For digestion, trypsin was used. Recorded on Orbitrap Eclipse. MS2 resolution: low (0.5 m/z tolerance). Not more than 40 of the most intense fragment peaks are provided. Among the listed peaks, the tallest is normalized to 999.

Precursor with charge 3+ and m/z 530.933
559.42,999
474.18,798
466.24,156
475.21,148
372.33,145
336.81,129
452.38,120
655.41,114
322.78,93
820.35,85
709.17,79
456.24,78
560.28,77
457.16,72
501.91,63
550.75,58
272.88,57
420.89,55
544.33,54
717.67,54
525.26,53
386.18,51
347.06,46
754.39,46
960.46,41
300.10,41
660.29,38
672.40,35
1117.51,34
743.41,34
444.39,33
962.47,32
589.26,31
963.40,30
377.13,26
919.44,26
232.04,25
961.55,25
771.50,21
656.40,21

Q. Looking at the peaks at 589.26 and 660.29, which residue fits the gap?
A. The spacing of 71.03 matches alanine (A), whose residue mass is 71.04.

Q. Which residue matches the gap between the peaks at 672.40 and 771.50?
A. Measured gap 99.10 versus residue mass 99.07: a match to valine (V).

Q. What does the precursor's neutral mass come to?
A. Subtract 1.00728 from the m/z and multiply the result by 3: 1589.777 Da.

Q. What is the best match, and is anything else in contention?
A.
  (+229.16)-RGTQVC(+57.02)ADPSDR	secure

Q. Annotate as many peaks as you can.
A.
- 336.81: b(4)^2
- 377.13: y(3)
- 456.24: y(4)-18
- 466.24: b(6)^2
- 474.18: y(4)
- 475.21: y(4)+i
- 501.91: b(7)^2
- 544.33: b(3)
- 559.42: b(8)^2
- 589.26: y(5)
- 655.41: b(4)-17
- 656.40: b(4)-17+i
- 660.29: y(6)
- 672.40: b(4)
- 754.39: b(5)-17
- 771.50: b(5)
- 820.35: y(7)
- 919.44: y(8)
- 1117.51: b(8)